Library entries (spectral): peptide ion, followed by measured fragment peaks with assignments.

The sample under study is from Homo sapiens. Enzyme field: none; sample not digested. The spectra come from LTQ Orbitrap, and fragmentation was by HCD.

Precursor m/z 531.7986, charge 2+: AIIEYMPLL
(120.080) 18, (132.102) 88 y1, (133.085) 15, (157.133) 63 a2, (183.148) 32,
(185.128) 34 b2, (211.143) 33, (235.976) 20, (239.094) 25, (245.185) 11 y2,
(253.987) 17, (264.872) 14, (279.169) 17, (281.981) 39, (307.961) 100,
(318.790) 29, (336.801) 28, (342.237) 89 y3, (348.101) 17, (363.789) 21,
(369.121) 12, (379.082) 17, (381.800) 27, (391.246) 39, (406.195) 35 internal-IEY,
(411.808) 14, (420.085) 20, (427.253) 17 b4, (446.325) 18, (471.794) 12,
(473.022) 13, (473.278) 13 y4, (476.978) 15, (477.047) 11, (477.233) 12,
(486.028) 15, (486.530) 23, (488.709) 12, (489.051) 13, (489.803) 11,
(491.045) 15, (491.537) 27, (494.537) 17, (495.539) 19, (500.032) 26,
(503.711) 13, (504.714) 15, (505.045) 24, (505.527) 14, (508.536) 37,
(509.034) 47, (513.693) 37, (514.257) 22, (514.534) 11, (514.712) 18,
(515.037) 12, (519.020) 20, (523.049) 12, (537.235) 11 internal-IEYM, (590.315) 64 b5,
(608.272) 31, (667.305) 29, (693.364) 12 a6, (721.356) 80 b6
Confidence in the match: 99%

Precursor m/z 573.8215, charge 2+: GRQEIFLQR
(120.080) 26 F immonium, (129.102) 35, (173.091) 20, (175.118) 42 y1, (188.070) 34,
(197.127) 23, (243.133) 26, (264.872) 25, (308.807) 23, (316.795) 20,
(318.791) 98, (328.221) 20, (335.806) 25, (336.802) 100, (408.786) 23,
(426.797) 27, (445.775) 20, (453.730) 35, (460.741) 20, (471.231) 27 b4,
(482.685) 19, (485.715) 27, (486.705) 24, (493.726) 25, (494.271) 24,
(497.171) 24, (502.703) 35, (506.695) 19, (508.268) 27, (508.696) 23,
(512.679) 21, (517.709) 20, (523.763) 58, (527.703) 46, (535.684) 19,
(537.674) 36, (545.673) 31, (545.716) 24, (546.689) 20, (547.691) 25,
(550.250) 23, (556.300) 22, (563.330) 24 y4, (563.683) 41, (564.694) 30,
(565.265) 26, (565.310) 23 parent-NH3²⁺, (567.962) 20, (584.316) 20 b5, (592.686) 33,
(610.214) 20, (652.883) 30, (664.912) 22, (676.411) 33 y5, (681.153) 39,
(731.382) 29 b6, (805.454) 24 y6, (819.408) 51, (844.464) 29 b7, (905.411) 64,
(919.460) 25, (933.516) 46 y7, (943.439) 59, (972.527) 47 b8
Confidence in the match: 99%